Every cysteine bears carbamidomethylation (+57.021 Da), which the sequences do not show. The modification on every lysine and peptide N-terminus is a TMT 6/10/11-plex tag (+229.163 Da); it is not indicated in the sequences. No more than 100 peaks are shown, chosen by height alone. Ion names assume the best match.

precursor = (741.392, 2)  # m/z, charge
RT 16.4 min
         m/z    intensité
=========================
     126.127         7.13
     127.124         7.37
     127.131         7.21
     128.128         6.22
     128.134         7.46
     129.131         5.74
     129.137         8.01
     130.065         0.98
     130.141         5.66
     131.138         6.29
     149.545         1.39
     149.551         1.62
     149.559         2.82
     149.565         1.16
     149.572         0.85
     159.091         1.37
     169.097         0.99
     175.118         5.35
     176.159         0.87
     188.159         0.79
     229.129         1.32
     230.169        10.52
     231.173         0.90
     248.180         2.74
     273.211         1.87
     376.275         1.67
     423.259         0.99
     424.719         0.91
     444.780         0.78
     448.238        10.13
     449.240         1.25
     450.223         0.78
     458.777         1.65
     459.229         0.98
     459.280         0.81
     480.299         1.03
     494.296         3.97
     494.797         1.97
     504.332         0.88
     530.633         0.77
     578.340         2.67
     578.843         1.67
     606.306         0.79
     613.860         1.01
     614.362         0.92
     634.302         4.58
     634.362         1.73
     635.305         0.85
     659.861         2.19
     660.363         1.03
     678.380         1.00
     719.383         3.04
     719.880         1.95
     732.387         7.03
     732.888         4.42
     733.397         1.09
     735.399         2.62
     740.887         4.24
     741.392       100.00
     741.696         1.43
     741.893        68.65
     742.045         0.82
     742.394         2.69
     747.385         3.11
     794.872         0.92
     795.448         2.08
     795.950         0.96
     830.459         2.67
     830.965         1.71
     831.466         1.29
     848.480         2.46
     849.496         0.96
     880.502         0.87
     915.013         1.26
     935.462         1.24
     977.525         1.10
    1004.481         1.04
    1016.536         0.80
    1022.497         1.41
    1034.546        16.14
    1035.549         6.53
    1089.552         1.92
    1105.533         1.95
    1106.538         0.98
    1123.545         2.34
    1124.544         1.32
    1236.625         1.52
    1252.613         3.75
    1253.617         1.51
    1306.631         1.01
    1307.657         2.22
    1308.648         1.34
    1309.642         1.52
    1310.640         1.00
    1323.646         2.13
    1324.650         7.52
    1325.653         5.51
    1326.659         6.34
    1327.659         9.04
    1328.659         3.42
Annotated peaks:
126.127 → reporter ion
127.124 → reporter ion
127.131 → reporter ion
128.128 → reporter ion
128.134 → reporter ion
129.131 → reporter ion
129.137 → reporter ion
130.141 → reporter ion
131.138 → reporter ion
159.091 → imm W
175.118 → y1+
229.129 → y2-NH3+
230.169 → intact tag
231.173 → intact tag isotope
448.238 → b1+
449.240 → b1+ isotope
606.306 → a3+
634.302 → b3+
635.305 → b3+ isotope
732.387 → prec-H2O++
732.888 → prec-H2O++ isotope
735.399 → y7+
741.392 → prec++
741.893 → prec++ isotope
742.394 → prec++ 2nd isotope
747.385 → b4+
848.480 → y8+
935.462 → b6+
977.525 → y9+
1004.481 → b7-H2O+
1016.536 → y10-H2O+
1022.497 → b7+
1034.546 → y10+
1035.549 → y10+ isotope
1105.533 → b8-H2O+
1106.538 → b8-H2O+ isotope
1123.545 → b8+
1124.544 → b8+ isotope
1236.625 → b9+
1307.657 → b10+
Possible peptides:
  W[+31.9898]GEITSSTLAR 90%
Mods: dioxidation on W1
Elemental formula: C61[13C]4H105N16[15N]O22
Share of listed intensity explained: 74%
Bonds covered: 9 of 10
Protein's organism: Chaetomium thermophilum

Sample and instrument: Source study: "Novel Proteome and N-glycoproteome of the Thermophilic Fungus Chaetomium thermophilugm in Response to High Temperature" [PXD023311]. The sample analysed here came from Thermochaetoides thermophila. Recorded for this sample: strain: CGMCC 3.17990; material: mycelium; medium: CCM medium; time: 3 days growth; temperature: 30, 50 and 55 °C mixed in one TMT set; fraction: 4. The digest was prepared with trypsin. Fragmentation was carried out by HCD, with Q Exactive Plus as the instrument.